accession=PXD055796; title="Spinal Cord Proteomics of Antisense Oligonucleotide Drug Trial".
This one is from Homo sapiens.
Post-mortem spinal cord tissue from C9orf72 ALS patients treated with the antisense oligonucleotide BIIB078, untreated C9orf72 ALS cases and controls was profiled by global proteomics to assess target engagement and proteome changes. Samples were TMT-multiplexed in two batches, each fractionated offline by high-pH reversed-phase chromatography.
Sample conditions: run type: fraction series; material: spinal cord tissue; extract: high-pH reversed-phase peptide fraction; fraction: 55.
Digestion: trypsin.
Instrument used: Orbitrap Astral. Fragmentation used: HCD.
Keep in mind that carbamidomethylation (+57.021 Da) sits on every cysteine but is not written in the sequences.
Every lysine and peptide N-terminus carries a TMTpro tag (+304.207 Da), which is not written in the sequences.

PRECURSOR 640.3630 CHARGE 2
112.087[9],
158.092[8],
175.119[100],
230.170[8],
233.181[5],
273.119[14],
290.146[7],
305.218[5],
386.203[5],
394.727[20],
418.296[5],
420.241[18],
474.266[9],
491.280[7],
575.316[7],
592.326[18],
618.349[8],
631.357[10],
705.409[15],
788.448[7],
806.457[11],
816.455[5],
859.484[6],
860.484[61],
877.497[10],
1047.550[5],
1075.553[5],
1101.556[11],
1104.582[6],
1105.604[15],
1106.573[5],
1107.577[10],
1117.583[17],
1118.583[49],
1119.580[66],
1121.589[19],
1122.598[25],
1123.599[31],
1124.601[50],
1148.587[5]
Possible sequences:
* DATLTALDR [0.99]
Chemical formula: C48[13C]7H95N13[15N]2O19; Theoretical neutral mass: 1278.7104 Da; Matched intensity: 48%; From protein: Trifunctional enzyme subunit alpha, mitochondrial (HADHA, P40939); Position in protein: 391-399; Protein's organism: Homo sapiens; Neutral mass: 1278.711 Da; Order taken from the database: none
Assigned peaks:
mz,ion
112.087,immonium R-NH3
158.092,y1-NH3
175.119,y1
273.119,y2-NH3
290.146,y2
386.203,y3-NH3
420.241,b1
474.266,y4
491.280,b2
575.316,y5
592.326,b3
631.357,precursor-H2O++
705.409,b4
788.448,b5-H2O
806.457,b5
859.484,b6-H2O
860.484,y8
877.497,b6
1105.604,b8